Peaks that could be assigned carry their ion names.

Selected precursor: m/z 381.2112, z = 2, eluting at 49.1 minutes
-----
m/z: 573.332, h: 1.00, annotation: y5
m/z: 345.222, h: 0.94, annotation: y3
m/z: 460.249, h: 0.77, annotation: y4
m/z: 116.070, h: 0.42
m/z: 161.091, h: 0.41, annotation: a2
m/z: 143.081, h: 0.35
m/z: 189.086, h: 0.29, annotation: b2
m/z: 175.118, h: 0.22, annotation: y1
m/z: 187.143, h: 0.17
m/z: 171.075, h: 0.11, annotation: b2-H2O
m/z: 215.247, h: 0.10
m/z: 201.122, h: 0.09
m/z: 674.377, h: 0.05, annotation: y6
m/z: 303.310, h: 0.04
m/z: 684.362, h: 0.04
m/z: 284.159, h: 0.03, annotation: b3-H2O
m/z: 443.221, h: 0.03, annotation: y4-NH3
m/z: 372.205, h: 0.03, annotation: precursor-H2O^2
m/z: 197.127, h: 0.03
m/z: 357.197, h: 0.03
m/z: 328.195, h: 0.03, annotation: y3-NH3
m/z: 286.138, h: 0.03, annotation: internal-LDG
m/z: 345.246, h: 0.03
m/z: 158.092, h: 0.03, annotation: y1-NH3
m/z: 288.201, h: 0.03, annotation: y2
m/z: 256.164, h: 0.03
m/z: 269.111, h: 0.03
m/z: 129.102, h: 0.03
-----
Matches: {"STLDGIR": "65%", "STIDGLR": "30%"}
The sequence fits with Ile and with Leu.

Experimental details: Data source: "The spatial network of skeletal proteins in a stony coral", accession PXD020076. The material is from Stylophora pistillata. Experimental condition: material: skeleton (cleaned skeletal powder); treatment: BS3 cross-linking; extract: EDTA-soluble skeletal organic matrix. Cleavage enzyme: trypsin. Instrument for these spectra: Q Exactive HF.